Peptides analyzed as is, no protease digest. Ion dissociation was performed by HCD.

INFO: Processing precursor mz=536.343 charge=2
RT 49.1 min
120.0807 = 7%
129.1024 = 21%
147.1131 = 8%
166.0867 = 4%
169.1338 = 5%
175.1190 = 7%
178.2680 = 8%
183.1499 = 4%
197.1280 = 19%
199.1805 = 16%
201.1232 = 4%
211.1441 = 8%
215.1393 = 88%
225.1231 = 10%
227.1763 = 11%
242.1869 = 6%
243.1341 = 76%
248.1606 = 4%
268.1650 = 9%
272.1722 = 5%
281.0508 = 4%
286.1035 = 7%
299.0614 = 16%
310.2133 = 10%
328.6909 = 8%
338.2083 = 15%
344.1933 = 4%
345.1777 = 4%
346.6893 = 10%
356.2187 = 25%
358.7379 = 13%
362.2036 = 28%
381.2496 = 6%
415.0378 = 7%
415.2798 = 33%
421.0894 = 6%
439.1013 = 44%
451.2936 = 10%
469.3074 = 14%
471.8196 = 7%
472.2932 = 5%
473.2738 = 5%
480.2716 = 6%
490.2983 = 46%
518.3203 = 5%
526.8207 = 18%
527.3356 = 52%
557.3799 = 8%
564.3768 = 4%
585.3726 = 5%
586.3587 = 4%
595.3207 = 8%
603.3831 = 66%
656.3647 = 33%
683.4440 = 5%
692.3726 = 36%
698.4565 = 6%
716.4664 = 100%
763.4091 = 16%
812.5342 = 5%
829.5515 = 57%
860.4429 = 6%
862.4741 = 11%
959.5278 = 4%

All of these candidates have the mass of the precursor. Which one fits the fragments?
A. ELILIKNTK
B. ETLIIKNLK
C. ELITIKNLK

A (ELILIKNTK). b and y ions with a match: 13 for A, 3 for B and 9 for C.

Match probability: 0.99
Ion assignments: y6 716.4664, a2 215.1393, b2 243.1341, y5 603.3831, y7 829.5515, precursor-H2O++ 527.3356, y4 490.2983, y7++ 415.2798, y3 362.2036, b3 356.2187, y1-H2O 129.1024, int. LI-CO 199.1805, b3-H2O 338.2083, b4 469.3074, y6++ 358.7379, int. LI 227.1763, b2-H2O 225.1231, b4-H2O 451.2936, y1 147.1131, y8++ 471.8196, y6-H2O 698.4565, int. IK 242.1869, y4-H2O 472.2932, y5-H2O 585.3726, y4-NH3 473.2738, y3-H2O 344.1933, y5-NH3 586.3587, y2 248.1606, b5-H2O 564.3768, y3-NH3 345.1777